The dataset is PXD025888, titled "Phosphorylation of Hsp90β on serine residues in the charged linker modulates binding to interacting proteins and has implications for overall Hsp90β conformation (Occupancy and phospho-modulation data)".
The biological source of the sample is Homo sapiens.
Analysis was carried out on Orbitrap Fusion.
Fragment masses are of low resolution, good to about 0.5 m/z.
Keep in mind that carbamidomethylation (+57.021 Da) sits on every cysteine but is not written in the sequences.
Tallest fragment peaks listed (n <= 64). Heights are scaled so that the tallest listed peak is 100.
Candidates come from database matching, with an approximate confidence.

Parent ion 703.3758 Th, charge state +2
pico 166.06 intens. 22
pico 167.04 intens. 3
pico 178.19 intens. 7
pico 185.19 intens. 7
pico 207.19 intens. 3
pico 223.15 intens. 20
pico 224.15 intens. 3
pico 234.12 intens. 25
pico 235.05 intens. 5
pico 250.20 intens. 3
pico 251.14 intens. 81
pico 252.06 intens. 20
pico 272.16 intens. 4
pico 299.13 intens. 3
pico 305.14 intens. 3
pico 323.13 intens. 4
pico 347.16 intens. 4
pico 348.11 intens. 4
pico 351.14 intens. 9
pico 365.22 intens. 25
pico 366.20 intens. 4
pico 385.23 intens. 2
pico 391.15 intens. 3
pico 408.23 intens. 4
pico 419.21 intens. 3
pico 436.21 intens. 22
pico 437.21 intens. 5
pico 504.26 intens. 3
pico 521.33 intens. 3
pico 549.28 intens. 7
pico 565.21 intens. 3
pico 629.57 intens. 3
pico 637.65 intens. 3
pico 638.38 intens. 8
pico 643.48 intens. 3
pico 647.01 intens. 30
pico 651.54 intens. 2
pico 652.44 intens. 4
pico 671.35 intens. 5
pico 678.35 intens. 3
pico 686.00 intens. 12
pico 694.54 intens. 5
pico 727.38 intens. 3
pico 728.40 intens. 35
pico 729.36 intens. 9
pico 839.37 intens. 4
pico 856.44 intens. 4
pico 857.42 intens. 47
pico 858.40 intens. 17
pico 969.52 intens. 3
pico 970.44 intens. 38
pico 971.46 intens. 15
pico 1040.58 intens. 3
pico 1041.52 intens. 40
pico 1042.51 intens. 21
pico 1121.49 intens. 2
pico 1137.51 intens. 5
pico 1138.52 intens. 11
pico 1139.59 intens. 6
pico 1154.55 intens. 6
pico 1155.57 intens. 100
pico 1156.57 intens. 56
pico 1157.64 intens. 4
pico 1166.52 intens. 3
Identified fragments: 185.19 (y1); 272.16 (y2); 385.23 (y3); 671.35 (y6); 728.40 (y7); 857.42 (y8); 970.44 (y9); 1041.52 (y10); 1155.57 (y11); 647.01 (y12²⁺); 251.14 (b2); 365.22 (b3); 436.21 (b4); 549.28 (b5); 678.35 (b6); 839.37 (y8-H2O); 1137.51 (y11-H2O); 1138.52 (y11-NH3); 234.12 (b2-NH3); 347.16 (b3-H2O); 348.11 (b3-NH3); 419.21 (b4-NH3); 223.15 (a2); 408.23 (a4); 694.54 (precursor-H2O²⁺); 366.20 (b3 iso1); 437.21 (b4 iso1); 729.36 (y7 iso1); 858.40 (y8 iso1); 971.46 (y9 iso1); 1042.51 (y10 iso1); 1139.59 (y11-NH3 iso1); 1156.57 (y11 iso1)
Interpretation: LHNAIEGGTQLSR[+10.0083]
Estimated probability: 99%
Also possible: none
Molecular formula: C52[13C]6H98N16[15N]4O20
Calculated mass: 1404.7349 Da
Matched intensity: 81%
Cleavages seen: 10 of 12
From protein: H/ACA ribonucleoprotein complex subunit DKC1 (DKC1, O60832)
Species: Homo sapiens
Observed mass: 1404.737 Da
Order not fixed by the main ion series: G8-Q10